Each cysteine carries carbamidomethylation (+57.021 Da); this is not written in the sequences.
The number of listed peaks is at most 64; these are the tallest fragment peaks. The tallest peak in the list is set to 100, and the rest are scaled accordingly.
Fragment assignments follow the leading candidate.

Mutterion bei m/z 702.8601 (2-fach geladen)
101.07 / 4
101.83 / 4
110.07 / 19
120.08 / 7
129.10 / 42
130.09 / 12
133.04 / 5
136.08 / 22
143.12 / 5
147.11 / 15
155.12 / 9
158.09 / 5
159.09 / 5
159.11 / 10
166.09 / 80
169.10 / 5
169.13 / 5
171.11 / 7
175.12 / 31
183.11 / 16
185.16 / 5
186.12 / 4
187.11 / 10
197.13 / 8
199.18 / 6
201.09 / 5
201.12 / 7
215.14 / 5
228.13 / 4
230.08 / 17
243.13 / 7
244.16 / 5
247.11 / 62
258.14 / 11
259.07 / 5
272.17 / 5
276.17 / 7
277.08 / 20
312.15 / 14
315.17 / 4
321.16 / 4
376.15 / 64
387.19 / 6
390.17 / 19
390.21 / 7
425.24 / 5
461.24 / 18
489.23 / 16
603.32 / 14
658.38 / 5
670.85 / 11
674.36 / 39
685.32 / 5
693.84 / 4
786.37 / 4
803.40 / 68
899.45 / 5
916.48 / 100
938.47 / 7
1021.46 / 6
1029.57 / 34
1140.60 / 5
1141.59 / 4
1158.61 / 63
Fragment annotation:
175.12: y1
276.17: y2
390.21: y3
603.32: y5
674.36: y6
803.40: y7
916.48: y8
1029.57: y9
1158.61: y10
247.11: b2
376.15: b3
158.09: y1-NH3
786.37: y7-NH3
899.45: y8-NH3
1140.60: y10-H2O
1141.59: y10-NH3
183.11: b2-CH4SO
312.15: b3-CH4SO
425.24: b4-CH4SO
201.09: internal-EA
215.14: internal-EI-CO
243.13: internal-EI
259.07: internal-M[Oxidation]E-H2O
277.08: internal-M[Oxidation]E
315.17: internal-VNT
390.17: internal-M[Oxidation]EI
ID: VM[Oxidation]EIIEANVNTR 99%
PTMs: oxidation on M2 | Formula: C58H101N17O21S | Calculated mass: 1403.7079 Da | Error: -1.6 ppm | Intensity explained: 59% | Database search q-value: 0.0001 | Measured neutral mass: 1403.706 Da

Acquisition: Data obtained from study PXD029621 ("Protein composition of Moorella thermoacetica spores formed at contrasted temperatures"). Origin (species): Moorella thermoacetica ATCC 39073. Sample conditions: strain: ATCC 39073; material: spores; treatment: sporulation at 55 °C; medium: meat liver agar; extract: total spore protein extract. Cleaved with trypsin. How were the spectra acquired? On Exactive Plus, using HCD.